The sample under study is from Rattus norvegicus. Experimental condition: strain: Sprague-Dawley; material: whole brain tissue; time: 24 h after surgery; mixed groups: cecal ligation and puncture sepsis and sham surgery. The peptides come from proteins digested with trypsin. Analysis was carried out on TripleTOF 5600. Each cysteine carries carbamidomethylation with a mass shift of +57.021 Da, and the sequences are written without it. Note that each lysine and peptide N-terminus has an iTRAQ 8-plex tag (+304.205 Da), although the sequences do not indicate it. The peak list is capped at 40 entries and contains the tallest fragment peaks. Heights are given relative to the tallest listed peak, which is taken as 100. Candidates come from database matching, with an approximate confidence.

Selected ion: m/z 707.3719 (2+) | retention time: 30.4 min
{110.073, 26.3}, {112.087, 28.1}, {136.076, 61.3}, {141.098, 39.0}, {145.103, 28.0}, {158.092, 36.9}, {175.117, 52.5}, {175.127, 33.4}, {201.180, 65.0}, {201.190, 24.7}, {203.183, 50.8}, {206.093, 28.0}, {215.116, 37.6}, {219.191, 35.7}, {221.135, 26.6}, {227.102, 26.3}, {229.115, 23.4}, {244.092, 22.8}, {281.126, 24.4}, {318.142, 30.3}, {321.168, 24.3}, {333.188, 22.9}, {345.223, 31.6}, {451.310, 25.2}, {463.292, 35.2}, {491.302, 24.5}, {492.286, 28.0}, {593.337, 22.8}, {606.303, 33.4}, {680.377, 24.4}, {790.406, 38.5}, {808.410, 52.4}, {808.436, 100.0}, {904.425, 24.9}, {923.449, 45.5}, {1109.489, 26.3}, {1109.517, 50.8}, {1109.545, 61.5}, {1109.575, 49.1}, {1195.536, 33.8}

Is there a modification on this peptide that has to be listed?
Modifications to report: none.

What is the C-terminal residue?
Arginine, written R.

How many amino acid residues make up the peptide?
9 residues.

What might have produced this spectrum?
WDQSTFIGR (prob. 85%); WDQSTFLGR (prob. 10%)
I/L variants: identical fragment masses.

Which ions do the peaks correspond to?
{"y(1)": 175.12, "y(3)": 345.22, "y(4)": 492.29, "y(5)": 593.34, "y(6)": 680.38, "y(7)": 808.44, "y(8)": 923.45, "y(1)-NH3": 158.09, "y(2)-NH3": 215.12, "y(7)-H2O": 790.41, "b(5)-H2O": 904.43, "a(1)": 463.29, "imm R-NH3": 112.09}

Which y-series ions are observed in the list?
y1, y3, y4, y5, y6, y7 and y8.

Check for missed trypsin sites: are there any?
None were missed.

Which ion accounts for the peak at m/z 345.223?
It is y(3) at m/z 345.223: the last 3 residues (IGR), charge 1+.